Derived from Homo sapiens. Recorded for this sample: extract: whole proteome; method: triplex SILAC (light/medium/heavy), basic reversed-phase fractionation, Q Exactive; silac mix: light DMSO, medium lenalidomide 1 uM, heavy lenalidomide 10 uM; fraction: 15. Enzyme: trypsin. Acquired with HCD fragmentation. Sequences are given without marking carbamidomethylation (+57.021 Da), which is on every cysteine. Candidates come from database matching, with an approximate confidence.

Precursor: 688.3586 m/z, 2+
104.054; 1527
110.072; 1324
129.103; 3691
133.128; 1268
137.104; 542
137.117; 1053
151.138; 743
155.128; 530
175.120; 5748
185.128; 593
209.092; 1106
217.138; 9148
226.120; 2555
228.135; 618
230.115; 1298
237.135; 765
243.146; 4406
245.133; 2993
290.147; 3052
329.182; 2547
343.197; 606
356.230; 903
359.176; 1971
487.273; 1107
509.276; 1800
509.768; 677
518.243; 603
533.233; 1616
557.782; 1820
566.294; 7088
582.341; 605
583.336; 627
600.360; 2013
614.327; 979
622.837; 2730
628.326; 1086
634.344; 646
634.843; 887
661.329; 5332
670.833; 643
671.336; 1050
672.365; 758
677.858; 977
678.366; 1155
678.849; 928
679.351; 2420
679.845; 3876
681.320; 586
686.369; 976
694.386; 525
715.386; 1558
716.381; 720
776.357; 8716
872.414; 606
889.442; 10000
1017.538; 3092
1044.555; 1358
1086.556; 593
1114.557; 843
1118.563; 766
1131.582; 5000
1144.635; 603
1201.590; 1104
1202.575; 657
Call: MINKIDKNEDR (0.99)
Modified residues: none; Precursor mass error: +7.3 ppm; Bond coverage: 9 of 10; From protein: Mediator of RNA polymerase II transcription subunit 15 (MED15, Q96RN5); Position in protein: 549-559; Organism: Homo sapiens
Peak identities: {"Imm-M": 104.054, "y1": 175.120, "a2": 217.138, "IN internal": 228.135, "NK internal": 243.146, "b2": 245.133, "y2": 290.147, "INK internal": 356.230, "b3": 359.176, "b4": 487.273, "y8(2+)": 509.276, "y4": 533.233, "y9-NH3(2+)": 557.782, "y9(2+)": 566.294, "b5-H2O": 582.341, "b5-NH3": 583.336, "b5": 600.360, "y10-NH3(2+)": 614.327, "y10(2+)": 622.837, "y5": 661.329, "prec-H2O(2+)": 679.351, "prec-NH3(2+)": 679.845, "b6": 715.386, "y6": 776.357, "y7-NH3": 872.414, "y7": 889.442, "y8": 1017.538, "y9-NH3": 1114.557, "y9": 1131.582, "b10": 1201.590}